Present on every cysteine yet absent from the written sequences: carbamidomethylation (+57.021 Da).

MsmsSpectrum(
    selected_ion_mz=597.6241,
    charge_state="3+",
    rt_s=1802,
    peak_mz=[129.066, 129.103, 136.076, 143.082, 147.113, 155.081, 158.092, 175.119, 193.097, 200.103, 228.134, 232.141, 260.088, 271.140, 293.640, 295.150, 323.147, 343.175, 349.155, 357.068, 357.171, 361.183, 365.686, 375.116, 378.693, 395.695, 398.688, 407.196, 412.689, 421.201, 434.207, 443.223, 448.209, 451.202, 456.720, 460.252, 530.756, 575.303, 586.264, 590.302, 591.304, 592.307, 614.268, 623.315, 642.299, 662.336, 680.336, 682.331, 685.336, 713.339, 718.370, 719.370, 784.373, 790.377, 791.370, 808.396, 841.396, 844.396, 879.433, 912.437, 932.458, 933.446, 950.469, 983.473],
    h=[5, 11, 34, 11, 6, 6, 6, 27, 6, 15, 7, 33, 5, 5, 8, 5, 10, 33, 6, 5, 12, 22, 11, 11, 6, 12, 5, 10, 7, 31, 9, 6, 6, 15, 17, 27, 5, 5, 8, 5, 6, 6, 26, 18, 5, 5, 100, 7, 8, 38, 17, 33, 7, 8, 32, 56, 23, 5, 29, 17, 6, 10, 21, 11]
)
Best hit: AGGHQYVQAAQGYVEGR
Reliability: 99%
Formula: C77H115N25O25 | Precursor error: +0.5 ppm | Matched intensity: 76% | Backbone bonds with an ion: 14 of 16 | Taxon: Frankia alni | Order not fixed by the main ion series: A1-G2, G3-H4
Fragment assignments: b2 (129.066) | imm. Y (136.076) | AA internal (143.082) | a3 (158.092) | y1 (175.119) | QA internal (200.103) | VQ internal (228.134) | y2 (232.141) | QAA internal (271.140) | a4 (295.150) | b4 (323.147) | y3-H2O (343.175) | b7^2 (357.171) | y3 (361.183) | y7-H2O^2 (395.695) | b8-NH3^2 (412.689) | b8^2 (421.201) | y4-NH3 (443.223) | b9-NH3^2 (448.209) | b5 (451.202) | b9^2 (456.720) | y4 (460.252) | b6 (614.268) | y5 (623.315) | y6 (680.336) | b7 (713.339) | y7-H2O (790.377) | y7-NH3 (791.370) | y7 (808.396) | b8 (841.396) | y8 (879.433) | b9 (912.437) | y9-H2O (932.458) | y9-NH3 (933.446) | y9 (950.469) | b10 (983.473)

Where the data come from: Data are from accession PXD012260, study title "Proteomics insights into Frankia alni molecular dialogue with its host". Origin (species): Frankia alni ACN14a. Conditions of this sample: strain: ACN14a. The proteins underwent trypsin digestion. Which instrument? Q Exactive.